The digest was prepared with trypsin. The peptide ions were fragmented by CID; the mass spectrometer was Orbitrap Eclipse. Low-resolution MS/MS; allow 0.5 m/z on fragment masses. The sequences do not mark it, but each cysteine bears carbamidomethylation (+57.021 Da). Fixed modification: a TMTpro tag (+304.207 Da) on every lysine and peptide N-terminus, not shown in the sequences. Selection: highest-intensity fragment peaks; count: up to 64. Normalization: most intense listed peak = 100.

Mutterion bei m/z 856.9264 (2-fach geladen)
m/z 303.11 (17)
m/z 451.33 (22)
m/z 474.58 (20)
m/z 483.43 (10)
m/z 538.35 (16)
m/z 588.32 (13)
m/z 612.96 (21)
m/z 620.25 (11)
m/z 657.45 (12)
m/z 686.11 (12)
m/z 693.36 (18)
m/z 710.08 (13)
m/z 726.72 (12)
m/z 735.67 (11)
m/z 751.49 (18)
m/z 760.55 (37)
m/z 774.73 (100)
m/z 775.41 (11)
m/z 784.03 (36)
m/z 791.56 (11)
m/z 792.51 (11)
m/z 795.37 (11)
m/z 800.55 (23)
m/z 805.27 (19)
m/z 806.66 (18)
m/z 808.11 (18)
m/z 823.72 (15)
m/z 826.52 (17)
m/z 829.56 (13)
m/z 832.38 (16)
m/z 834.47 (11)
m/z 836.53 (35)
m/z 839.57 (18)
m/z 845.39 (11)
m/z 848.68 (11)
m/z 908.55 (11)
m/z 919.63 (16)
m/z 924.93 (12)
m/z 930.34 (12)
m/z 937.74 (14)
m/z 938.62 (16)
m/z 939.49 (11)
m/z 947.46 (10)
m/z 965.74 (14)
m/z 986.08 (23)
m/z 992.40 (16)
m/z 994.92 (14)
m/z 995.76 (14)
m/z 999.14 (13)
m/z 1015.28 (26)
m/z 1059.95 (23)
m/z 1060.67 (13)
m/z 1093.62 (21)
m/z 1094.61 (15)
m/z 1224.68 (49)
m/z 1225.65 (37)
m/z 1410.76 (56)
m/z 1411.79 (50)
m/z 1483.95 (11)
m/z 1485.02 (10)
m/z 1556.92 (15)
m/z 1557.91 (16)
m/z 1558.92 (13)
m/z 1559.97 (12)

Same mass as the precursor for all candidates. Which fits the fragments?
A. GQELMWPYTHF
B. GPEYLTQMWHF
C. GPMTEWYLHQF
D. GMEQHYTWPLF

It is B, GPEYLTQMWHF.

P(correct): 98%
Fragment ions:
303.11 → y2
588.32 → b3
620.25 → y4
751.49 → b4
774.73 → b10²⁺
832.38 → y6-NH3
836.53 → a5
947.46 → b6-H2O
1093.62 → b7
1094.61 → b7 isotope
1224.68 → b8
1225.65 → b8 isotope
1410.76 → b9
1411.79 → b9 isotope